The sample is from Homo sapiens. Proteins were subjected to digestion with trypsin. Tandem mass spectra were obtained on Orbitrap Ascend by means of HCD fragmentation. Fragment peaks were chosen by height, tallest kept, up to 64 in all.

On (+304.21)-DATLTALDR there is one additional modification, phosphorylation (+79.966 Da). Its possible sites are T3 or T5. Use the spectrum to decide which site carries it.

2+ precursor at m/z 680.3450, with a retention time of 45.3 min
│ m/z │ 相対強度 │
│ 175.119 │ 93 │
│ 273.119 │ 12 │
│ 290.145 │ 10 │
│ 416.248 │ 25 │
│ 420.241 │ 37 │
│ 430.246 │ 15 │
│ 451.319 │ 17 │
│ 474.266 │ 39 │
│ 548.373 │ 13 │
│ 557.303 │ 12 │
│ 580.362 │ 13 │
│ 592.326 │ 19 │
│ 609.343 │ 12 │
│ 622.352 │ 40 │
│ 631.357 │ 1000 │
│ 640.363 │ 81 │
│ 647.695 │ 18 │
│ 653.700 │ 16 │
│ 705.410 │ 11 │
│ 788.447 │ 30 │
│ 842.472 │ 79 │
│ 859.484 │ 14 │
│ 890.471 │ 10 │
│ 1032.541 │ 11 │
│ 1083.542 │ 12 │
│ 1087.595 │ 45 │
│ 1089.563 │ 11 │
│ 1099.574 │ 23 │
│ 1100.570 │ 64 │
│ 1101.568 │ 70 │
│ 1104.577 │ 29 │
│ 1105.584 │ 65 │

Agreement with b3 at 592.326 and b4 at 705.410 is found for T5 but not for T3. The site is T5: (+304.21)-DATLT(+79.97)ALDR.

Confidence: secure, 99%
Interpreted peaks:
y1 +R: 175.119
y2 +D: 290.145
y4 +AL: 474.266
b1 +(+304.21)-D: 420.241
b3 +AT: 592.326
b4 +L: 705.410
y2-17: 273.119
y5-98: 557.303
y8-98: 842.472
b5-98: 788.447
b6-98: 859.484
b8-98: 1087.595
p-98^2+: 631.357